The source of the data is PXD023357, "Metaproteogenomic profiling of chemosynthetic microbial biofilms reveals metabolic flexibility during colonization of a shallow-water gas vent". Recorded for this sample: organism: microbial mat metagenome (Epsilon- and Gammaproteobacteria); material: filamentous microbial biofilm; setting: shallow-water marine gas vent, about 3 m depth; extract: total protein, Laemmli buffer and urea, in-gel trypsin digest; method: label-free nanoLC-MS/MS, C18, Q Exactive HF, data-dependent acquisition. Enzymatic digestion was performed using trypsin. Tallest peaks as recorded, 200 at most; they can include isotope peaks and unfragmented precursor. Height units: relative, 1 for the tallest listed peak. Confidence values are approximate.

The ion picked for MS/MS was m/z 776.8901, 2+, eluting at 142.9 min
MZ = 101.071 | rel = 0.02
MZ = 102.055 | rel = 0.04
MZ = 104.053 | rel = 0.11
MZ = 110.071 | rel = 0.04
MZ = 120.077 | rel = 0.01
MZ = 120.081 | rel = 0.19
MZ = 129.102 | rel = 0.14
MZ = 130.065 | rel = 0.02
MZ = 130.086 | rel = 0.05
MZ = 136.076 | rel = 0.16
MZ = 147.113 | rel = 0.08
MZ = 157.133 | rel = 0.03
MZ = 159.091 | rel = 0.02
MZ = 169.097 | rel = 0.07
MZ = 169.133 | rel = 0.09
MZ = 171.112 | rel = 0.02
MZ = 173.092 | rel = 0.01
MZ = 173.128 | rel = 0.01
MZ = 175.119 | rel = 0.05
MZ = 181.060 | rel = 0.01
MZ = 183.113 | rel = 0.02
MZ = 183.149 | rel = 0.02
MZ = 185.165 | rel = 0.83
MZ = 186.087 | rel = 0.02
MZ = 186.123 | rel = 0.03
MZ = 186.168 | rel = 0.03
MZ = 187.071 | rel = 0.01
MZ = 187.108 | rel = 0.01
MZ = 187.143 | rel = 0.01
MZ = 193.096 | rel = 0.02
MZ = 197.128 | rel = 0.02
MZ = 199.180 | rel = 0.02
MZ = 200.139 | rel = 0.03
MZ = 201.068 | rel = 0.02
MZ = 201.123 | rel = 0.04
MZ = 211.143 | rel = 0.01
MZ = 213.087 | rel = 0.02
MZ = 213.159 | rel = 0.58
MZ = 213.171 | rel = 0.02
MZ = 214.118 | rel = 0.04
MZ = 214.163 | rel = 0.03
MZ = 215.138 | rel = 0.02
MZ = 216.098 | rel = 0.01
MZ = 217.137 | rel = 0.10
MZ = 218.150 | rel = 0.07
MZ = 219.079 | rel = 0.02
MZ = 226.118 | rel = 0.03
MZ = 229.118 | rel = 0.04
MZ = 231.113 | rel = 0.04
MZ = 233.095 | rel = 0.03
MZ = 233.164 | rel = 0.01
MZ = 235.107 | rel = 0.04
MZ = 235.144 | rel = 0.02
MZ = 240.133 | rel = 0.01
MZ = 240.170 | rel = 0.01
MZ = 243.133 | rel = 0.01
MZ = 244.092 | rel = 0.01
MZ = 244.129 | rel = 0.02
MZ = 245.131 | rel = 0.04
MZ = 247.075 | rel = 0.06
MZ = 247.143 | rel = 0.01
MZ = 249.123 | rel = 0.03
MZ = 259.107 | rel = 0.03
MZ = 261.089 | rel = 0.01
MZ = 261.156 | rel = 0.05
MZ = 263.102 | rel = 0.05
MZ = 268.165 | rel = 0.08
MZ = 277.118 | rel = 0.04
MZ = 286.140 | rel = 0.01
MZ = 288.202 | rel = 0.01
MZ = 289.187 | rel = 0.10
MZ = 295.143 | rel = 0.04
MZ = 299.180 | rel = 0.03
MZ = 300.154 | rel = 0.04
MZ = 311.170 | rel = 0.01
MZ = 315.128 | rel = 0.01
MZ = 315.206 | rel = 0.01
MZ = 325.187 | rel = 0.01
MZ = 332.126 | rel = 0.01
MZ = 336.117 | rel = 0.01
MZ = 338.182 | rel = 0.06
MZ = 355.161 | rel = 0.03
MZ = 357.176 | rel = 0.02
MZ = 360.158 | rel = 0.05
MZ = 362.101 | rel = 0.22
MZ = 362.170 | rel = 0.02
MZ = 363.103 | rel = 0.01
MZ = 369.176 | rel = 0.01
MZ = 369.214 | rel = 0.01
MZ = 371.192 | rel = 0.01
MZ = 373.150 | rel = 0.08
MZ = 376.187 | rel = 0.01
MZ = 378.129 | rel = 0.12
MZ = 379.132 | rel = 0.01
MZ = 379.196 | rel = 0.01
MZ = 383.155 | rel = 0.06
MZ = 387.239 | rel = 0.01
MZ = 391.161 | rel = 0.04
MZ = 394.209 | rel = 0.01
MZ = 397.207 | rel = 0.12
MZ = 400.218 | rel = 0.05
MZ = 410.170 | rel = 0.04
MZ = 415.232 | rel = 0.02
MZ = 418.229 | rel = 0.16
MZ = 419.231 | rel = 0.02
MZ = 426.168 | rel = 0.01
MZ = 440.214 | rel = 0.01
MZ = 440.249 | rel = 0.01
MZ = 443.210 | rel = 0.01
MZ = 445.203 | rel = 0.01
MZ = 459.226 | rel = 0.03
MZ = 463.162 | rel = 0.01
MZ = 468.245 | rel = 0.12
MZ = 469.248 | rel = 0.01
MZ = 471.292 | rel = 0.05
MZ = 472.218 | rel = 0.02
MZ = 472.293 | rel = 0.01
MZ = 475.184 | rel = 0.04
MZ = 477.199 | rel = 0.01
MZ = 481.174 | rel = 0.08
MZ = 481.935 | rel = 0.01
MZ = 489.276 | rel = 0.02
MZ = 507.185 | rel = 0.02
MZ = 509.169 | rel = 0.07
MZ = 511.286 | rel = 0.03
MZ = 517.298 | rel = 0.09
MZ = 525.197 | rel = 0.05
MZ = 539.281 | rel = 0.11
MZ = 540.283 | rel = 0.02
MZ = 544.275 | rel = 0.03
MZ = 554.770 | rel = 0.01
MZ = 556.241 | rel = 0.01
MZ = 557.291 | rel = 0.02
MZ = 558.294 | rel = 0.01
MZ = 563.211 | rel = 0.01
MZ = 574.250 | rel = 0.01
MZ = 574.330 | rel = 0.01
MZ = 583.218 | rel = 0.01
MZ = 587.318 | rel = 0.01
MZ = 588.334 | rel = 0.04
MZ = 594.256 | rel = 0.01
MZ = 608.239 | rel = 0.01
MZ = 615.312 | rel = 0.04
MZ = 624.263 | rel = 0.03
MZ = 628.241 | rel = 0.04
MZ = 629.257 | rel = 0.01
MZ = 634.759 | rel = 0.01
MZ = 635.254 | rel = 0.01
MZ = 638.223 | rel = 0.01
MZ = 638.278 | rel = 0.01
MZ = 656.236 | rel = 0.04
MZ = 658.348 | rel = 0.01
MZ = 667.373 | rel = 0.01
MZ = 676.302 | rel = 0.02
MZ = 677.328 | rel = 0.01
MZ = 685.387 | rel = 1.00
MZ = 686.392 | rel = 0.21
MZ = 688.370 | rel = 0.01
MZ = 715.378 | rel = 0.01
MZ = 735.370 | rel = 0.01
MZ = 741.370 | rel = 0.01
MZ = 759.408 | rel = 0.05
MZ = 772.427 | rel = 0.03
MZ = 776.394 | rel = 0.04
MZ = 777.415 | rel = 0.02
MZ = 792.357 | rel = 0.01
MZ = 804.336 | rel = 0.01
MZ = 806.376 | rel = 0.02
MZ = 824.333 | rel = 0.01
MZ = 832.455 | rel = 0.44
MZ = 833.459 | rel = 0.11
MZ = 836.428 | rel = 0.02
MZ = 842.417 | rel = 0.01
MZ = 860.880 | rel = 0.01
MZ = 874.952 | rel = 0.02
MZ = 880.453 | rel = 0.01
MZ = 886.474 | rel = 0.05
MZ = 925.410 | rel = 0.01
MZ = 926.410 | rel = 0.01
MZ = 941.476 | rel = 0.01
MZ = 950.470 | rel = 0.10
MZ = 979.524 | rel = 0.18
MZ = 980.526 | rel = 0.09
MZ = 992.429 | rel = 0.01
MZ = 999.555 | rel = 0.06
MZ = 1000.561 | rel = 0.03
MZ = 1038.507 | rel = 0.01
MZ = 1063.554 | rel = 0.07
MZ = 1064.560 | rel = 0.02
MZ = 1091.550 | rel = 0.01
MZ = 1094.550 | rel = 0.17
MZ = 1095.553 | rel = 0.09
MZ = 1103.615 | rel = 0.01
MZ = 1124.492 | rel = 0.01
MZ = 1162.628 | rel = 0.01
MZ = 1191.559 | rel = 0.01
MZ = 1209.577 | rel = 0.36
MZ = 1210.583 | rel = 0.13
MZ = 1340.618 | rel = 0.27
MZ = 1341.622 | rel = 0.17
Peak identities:
147.113 → y1 +K
218.150 → y2 +A
289.187 → y3 +A
418.229 → y4 +E
517.298 → y5 +V
588.334 → y6 +A
685.387 → y7 +P
832.455 → y8 +F
979.524 → y9 +F
1094.550 → y10 +D
1209.577 → y11 +D
1340.618 → y12 +M
213.159 → b2 +VL
459.226 → b4 +MD
574.250 → b5 +D
129.102 → y1-18
130.086 → y1-17
200.139 → y2-18
201.123 → y2-17
400.218 → y4-18
667.373 → y7-18
1191.559 → y11-18
556.241 → b5-18
185.165 → a2
169.097 → internal PA
171.112 → internal AV
217.137 → internal LM-28
219.079 → internal MD-28
229.118 → internal VE
235.107 → internal DF-28
245.131 → internal LM
247.075 → internal MD
263.102 → internal DF
268.165 → internal PAV
295.143 → internal FF
300.154 → internal AVE
360.158 → internal LMD
362.101 → internal MDD
371.192 → internal AVEA
378.129 → internal DDF
397.207 → internal PAVE
410.170 → internal DFF
415.232 → internal FPAV
468.245 → internal PAVEA
475.184 → internal LMDD
509.169 → internal MDDF
525.197 → internal DDFF
539.281 → internal PAVEAA
102.055 → Imm-E
104.053 → Imm-M
120.081 → Imm-F
186.168 → a2 M+1
214.163 → b2 M+1
363.103 → internal MDD M+1
379.132 → internal DDF M+1
419.231 → y4 M+1
469.248 → internal PAVEA M+1
540.283 → internal PAVEAA M+1
686.392 → y7 M+1
833.459 → y8 M+1
980.526 → y9 M+1
1095.553 → y10 M+1
1210.583 → y11 M+1
1341.622 → y12 M+1
Best hit: VLMDDFFPAVEAAK
ID confidence: high
Other candidates: none found
Molecular formula: C72H109N15O21S; Precursor mass error: +0.9 ppm; Explained intensity: 71%; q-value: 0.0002; Order not shown by the fragments: V1-L2